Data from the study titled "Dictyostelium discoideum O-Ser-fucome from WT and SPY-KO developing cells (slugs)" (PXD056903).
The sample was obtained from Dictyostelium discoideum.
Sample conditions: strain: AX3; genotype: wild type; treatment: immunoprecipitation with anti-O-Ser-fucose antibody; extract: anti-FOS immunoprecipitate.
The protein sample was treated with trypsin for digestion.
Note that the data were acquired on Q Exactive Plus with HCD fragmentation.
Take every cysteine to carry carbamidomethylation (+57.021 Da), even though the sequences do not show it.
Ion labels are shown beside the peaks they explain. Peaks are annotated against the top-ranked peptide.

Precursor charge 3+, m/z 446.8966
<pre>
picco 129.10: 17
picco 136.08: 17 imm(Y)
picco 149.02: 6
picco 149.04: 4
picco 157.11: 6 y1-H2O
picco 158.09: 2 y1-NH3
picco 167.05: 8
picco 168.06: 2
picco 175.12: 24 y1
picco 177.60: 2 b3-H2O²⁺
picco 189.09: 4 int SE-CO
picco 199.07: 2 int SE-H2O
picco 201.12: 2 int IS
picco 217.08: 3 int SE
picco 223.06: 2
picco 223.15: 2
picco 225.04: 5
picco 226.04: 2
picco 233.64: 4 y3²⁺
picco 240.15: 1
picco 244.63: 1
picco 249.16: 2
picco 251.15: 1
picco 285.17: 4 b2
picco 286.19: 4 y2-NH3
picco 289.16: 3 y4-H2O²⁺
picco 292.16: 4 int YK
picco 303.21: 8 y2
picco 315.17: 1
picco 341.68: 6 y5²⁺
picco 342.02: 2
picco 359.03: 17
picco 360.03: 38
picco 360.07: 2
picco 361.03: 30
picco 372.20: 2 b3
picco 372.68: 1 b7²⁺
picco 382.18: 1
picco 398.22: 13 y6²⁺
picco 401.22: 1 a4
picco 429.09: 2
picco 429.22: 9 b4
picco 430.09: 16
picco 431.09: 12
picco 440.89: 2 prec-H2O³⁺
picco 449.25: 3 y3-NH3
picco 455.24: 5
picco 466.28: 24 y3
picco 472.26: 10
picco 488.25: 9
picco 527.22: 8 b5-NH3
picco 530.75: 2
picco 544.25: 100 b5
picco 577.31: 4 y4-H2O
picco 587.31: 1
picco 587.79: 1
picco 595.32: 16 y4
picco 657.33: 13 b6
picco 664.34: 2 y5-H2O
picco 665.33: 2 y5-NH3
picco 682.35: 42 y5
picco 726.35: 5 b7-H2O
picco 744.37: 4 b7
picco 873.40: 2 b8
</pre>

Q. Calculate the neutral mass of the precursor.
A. 1337.668 Da = 3 × (m/z − 1.00728).

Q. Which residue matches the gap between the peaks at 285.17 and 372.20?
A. The gap is 87.03, which matches serine (S), residue mass 87.03.

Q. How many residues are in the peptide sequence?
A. A total of 11 residues.

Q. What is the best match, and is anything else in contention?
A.
1. RQSGDISEYKR | firm, 99%

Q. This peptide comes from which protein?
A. Uncharacterized protein DDB_G0290685 (DDB_G0290685, Q54G14), residues 96 to 106.

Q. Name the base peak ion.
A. Assignment for m/z 544.25: b5, i.e. the first 5 residues (RQSGD), charge 1+.